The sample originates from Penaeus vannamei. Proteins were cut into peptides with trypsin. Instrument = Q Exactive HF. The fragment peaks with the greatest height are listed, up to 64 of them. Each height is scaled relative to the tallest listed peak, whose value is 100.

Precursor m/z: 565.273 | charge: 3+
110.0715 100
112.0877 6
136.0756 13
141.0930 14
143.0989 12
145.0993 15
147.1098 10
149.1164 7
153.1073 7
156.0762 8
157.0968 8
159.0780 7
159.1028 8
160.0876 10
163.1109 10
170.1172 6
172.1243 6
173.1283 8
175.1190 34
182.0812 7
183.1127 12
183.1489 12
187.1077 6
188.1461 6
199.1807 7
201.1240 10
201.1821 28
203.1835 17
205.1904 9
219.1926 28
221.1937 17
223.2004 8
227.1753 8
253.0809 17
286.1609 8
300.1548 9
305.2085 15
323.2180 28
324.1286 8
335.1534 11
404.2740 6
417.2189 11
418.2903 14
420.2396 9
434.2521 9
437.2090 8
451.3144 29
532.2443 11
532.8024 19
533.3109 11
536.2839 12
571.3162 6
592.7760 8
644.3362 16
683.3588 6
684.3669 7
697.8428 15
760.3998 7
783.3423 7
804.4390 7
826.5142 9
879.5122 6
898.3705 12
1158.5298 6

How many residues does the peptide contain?
The peptide is 14 residues long.

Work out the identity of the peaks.
imm. H: 110.0715
imm. R-NH3: 112.0877
y1: 175.1190
int DAL: 300.1548
b3: 324.1286
y5++: 335.1534
y3: 417.2189
b4: 437.2090
y4: 532.2443
b5: 536.2839
b6: 683.3588
y6: 783.3423
y7: 898.3705
y9: 1158.5298

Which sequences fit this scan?
HDALVFIDNHDNQR
Assignment confidence: 99%

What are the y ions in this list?
y1, y3, y4, y5, y6, y7 and y9.

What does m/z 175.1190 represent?
Identity of m/z 175.1190: y1 - the last residue (R), charge 1+.

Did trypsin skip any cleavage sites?
No.